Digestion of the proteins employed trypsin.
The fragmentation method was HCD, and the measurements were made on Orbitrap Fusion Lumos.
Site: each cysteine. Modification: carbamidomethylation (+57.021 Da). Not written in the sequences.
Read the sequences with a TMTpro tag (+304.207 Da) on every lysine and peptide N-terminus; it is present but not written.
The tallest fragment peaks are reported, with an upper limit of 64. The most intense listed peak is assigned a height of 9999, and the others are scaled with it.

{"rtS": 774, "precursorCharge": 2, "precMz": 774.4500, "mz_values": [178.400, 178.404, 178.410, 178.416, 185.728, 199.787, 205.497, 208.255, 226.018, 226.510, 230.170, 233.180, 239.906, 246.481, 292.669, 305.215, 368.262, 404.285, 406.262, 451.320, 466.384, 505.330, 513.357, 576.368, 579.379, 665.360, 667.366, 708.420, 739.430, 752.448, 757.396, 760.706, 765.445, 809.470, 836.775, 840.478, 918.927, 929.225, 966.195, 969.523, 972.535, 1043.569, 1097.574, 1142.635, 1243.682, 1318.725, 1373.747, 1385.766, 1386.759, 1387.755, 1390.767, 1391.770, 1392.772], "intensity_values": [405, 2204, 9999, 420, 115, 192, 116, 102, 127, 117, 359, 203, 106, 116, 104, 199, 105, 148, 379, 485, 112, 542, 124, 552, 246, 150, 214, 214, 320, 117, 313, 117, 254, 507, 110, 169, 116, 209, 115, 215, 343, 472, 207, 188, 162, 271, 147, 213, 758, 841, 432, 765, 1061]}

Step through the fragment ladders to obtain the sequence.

The precursor sits at m/z 774.4500 with charge 2+, so the neutral mass is 1546.885 Da.

y series, read from the C-terminus, beginning at water plus a proton (19.018):
y1 451.320: +432.302 = K(+304.21)
y2 579.379: +128.059 = Q
y3 708.420: +129.041 = E
y4 809.470: +101.050 = T
y5 972.535: +163.065 = Y
y6 1043.569: +71.034 = A
y7 1142.635: +99.066 = V
Spacing between the final y ion and MH+: 405.26 = T with the terminal +304.21

b-ion series, N-terminus onward, starting at 1.007 (a proton):
b1 406.262: +405.255 = T with the terminal +304.21
b2 505.330: +99.068 = V
b3 576.368: +71.038 = A
b4 739.430: +163.062 = Y
b5 840.478: +101.048 = T
b6 969.523: +129.045 = E
b7 1097.574: +128.051 = Q
End of the b ladder to MH+ - H2O: 432.31 = K(+304.21)

Peptide matched to the spectrum: TVAYTEQK, computed mass 1546.885 Da.

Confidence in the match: very high
Identified fragments: 451.320 [y1] | 579.379 [y2] | 708.420 [y3] | 809.470 [y4] | 972.535 [y5] | 1043.569 [y6] | 1142.635 [y7] | 406.262 [b1] | 505.330 [b2] | 576.368 [b3] | 739.430 [b4] | 840.478 [b5] | 969.523 [b6] | 1097.574 [b7] | 765.445 [parent-H2O^2] | 305.215 [cleaved tag]